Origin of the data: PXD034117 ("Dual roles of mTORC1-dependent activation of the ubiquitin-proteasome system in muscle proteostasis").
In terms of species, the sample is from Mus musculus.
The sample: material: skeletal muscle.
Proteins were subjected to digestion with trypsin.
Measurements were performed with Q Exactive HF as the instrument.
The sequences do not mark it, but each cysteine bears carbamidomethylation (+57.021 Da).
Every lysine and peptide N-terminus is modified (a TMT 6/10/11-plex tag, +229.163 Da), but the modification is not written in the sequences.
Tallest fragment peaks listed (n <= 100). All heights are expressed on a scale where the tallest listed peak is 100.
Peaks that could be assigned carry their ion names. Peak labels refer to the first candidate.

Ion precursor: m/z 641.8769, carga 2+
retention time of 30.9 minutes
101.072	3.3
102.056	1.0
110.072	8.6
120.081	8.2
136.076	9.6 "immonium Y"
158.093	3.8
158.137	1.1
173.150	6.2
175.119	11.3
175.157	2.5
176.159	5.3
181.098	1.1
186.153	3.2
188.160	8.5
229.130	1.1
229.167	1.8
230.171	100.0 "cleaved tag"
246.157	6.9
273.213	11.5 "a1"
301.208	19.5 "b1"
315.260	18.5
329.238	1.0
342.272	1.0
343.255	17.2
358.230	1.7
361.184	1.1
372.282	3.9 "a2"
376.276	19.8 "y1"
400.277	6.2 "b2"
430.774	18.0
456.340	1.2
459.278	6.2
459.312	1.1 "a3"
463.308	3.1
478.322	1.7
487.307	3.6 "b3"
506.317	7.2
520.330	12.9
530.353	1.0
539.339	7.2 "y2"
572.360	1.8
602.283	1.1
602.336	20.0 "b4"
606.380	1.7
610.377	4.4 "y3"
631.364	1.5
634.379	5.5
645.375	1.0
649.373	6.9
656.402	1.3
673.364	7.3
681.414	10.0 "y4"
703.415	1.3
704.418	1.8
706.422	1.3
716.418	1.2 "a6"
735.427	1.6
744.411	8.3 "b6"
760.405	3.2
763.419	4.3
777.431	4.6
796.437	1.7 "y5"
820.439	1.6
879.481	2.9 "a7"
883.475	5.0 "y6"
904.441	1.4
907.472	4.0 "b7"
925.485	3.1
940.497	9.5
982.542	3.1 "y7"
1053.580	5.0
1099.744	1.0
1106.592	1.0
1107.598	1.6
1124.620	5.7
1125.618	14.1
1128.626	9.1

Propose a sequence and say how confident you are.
{"AVSDAAYK": 0.99}

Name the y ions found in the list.
y1, y2, y3, y4, y5, y6 and y7.

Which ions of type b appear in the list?
b1, b2, b3, b4, b6 and b7.

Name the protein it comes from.
Myomesin-1 (Myom1, Q62234), residues 972 to 979.

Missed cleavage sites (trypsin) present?
Missed cleavages: none.